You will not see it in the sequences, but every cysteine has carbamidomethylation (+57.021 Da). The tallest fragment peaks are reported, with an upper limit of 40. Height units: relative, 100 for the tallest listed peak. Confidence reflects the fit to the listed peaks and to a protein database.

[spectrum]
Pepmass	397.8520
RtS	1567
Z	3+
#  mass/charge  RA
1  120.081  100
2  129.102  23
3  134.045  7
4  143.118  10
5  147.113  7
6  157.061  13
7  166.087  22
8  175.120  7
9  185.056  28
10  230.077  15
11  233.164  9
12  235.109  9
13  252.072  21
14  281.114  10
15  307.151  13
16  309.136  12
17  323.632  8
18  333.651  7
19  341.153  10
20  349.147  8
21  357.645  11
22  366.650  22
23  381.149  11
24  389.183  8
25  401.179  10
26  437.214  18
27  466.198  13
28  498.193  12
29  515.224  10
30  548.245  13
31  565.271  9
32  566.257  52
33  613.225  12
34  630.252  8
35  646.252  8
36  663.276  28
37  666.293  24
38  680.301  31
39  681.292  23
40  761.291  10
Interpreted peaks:
  147.113 y_1 +K
  646.252 y_5
  323.632 y_5++
  761.291 y_6 +D
  381.149 y_6++
  466.198 y_8++ +AV
  129.102 y_1-H2O
  233.164 a_2
  120.081 imm. F
Assignment: FLAVDHDSCK
Reliability: 0.90
Formula: C51H78N14O17S
Monoisotopic mass: 1190.5390 Da
Precursor mass error: -4.1 ppm
Backbone bonds with an ion: 4 of 9
Protein match: DNA, SC005 (AO090005001384, Q2UQ56)
Protein positions: 200-209
Observed mass: 1190.534 Da

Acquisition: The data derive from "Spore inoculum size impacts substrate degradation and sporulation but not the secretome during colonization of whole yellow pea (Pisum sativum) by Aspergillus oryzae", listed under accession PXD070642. Organisms in this study: Lathyrus oleraceus and Aspergillus oryzae RIB40. Experimental condition: material: aqueous extract of colonized pea; time: 7 days; medium: whole yellow pea (solid-state fermentation). The protein sample was treated with trypsin for digestion. Mass spectrometer: Orbitrap Exploris 480.